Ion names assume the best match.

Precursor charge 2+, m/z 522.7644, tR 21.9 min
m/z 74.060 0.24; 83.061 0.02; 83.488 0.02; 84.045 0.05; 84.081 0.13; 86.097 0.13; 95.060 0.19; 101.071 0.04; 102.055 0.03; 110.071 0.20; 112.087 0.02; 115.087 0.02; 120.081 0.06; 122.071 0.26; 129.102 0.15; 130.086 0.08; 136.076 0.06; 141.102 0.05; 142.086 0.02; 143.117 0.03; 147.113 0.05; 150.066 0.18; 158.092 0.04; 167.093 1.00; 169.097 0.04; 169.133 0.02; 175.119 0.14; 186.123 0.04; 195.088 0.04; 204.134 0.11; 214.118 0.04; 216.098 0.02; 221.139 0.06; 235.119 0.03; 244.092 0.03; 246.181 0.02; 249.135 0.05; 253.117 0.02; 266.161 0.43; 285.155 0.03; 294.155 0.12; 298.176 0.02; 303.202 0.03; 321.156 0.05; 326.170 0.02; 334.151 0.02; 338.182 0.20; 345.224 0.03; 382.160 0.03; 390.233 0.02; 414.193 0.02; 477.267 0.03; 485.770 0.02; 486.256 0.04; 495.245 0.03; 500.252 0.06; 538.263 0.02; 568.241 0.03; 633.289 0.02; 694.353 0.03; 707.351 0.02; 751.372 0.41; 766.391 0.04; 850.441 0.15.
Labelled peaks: y(1) at 175.119, y(2) at 338.182, y(4) at 538.263, y(6) at 694.353, y(7) at 751.372, y(8) at 850.441, b(1) at 195.088, b(2) at 294.155, b(7) at 707.351, y(1)-NH3 at 158.092, y(2)-NH3 at 321.156, a(1) at 167.093, a(2) at 266.161, VGG internal at 214.118, GGVA internal at 285.155, immonium E-H2O at 84.045, immonium E at 102.055, immonium H at 110.071, immonium R-NH3 at 112.087, immonium Y at 136.076
Proposed peptide: (cam)-HVGGVAEYR
Match confidence: 0.65
Also possible: H(cam)VGGVAEYR 0.25
Positional isomers that this scan does not fully resolve.

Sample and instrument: The sample material stems from Escherichia coli. Protease: trypsin. Peptides were fragmented with HCD and the spectra were recorded on Q Exactive.